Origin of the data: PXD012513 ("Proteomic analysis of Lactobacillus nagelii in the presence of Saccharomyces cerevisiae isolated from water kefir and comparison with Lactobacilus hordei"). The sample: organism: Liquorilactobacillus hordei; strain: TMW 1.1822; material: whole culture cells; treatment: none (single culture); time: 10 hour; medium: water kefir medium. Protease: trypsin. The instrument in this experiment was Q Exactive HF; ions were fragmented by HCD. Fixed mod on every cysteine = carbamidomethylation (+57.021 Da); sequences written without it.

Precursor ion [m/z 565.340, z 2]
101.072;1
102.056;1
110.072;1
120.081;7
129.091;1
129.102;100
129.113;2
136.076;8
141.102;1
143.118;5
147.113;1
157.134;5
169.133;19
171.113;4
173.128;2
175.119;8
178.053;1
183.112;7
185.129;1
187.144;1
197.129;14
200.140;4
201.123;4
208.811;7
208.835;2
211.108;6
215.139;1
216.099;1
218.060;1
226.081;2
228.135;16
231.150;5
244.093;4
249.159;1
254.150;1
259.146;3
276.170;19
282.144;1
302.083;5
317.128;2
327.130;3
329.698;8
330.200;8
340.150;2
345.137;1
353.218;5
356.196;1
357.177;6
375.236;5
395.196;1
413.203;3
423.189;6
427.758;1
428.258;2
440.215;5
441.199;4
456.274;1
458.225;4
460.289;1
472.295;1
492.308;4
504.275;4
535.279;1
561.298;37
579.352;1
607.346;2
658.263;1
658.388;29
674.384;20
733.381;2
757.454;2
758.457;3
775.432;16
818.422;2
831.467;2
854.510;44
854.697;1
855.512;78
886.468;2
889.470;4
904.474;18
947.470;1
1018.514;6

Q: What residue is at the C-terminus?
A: Arginine, R.

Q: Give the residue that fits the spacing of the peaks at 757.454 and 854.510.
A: The separation is 97.056, consistent with proline (P) at residue mass 97.053.

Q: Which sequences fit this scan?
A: FKPVPTTLAR (prob. 95%)

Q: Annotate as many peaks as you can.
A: {"y1 +R": 175.12, "y4 +TLA": 460.29, "y6 +PT": 658.39, "y6²⁺": 329.70, "y7 +V": 757.45, "y8 +P": 854.51, "y8²⁺": 427.76, "b2 +FK": 276.17, "b4 +PV": 472.30, "b2-NH3": 259.15, "b3-NH3": 356.20, "immonium F": 120.08, "immonium R": 129.11}